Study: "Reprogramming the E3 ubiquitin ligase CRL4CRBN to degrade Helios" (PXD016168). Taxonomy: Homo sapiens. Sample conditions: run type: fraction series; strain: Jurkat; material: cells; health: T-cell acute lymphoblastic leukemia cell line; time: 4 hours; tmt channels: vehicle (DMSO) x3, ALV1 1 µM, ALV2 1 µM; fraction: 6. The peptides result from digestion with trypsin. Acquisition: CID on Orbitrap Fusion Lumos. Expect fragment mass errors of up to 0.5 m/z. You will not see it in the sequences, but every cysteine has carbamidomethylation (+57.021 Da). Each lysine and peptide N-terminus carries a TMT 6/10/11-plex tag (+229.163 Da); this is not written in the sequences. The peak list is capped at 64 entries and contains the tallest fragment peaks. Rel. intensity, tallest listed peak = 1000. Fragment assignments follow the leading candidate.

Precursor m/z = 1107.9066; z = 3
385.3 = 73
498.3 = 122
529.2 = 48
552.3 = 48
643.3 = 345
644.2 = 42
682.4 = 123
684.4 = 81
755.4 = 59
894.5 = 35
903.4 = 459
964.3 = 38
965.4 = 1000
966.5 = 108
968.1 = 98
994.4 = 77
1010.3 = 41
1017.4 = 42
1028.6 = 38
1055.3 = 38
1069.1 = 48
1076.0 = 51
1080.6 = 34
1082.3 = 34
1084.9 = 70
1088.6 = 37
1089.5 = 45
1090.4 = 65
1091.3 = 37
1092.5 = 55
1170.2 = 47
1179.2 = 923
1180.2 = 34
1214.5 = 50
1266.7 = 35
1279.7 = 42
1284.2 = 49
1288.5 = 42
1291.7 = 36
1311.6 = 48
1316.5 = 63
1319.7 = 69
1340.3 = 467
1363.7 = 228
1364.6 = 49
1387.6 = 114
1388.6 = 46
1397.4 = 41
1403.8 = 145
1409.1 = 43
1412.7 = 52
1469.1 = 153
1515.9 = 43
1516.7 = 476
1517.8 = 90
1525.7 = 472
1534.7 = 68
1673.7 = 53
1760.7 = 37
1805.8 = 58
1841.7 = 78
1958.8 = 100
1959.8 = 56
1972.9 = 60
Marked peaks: 385.3 = y3 +LPR, 498.3 = y4 +L, 684.4 = y6 +SV, 755.4 = y7 +A, 1266.7 = y12, 1363.7 = y13 +P, 682.4 = y13++, 1534.7 = y15 +GN, 1805.8 = y18 +PSS, 903.4 = y18++, 968.1 = y19++ +E, 1017.4 = y20++ +V, 1179.2 = y23++ +PPE, 1214.5 = y24++ +A, 1291.7 = y26++ +PG, 1340.3 = y27++ +P, 1397.4 = y28++ +N, 529.2 = b4, 643.3 = b5 +N, 965.4 = b9, 1288.5 = b12 +PPE, 1387.6 = b13 +V, 1516.7 = b14 +E, 1958.8 = b19, 1028.6 = b20++ +P, 1284.2 = b25++, 1319.7 = b26++ +A, 1412.7 = b28++ +SV, 1469.1 = b29++ +L, 1525.7 = b30++ +L, 1403.8 = b28-H2O++, 644.2 = b5 M+1, 966.5 = b9 M+1, 1364.6 = y13 M+1, 1388.6 = b13 M+1, 1959.8 = b19 M+1
First choice: GNGANPPGAPPEVEPSSGNPSPQQAASVLLPR, probability 99%
Mods: only the fixed ones; Calculated monoisotopic mass: 3320.6952 Da; Mass error: +0.8 ppm; Intensity explained: 82%; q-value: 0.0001; Protein match: Mitogen-activated protein kinase-binding protein 1 (MAPKBP1, O60336); Protein positions: 1139-1170; Neutral mass: 3320.698 Da; Order not fixed by the main ion series: G1-A4, P7-G8, P10-E12, P15-S17, G18-N19, S21-A25, S27-V28, P31-R32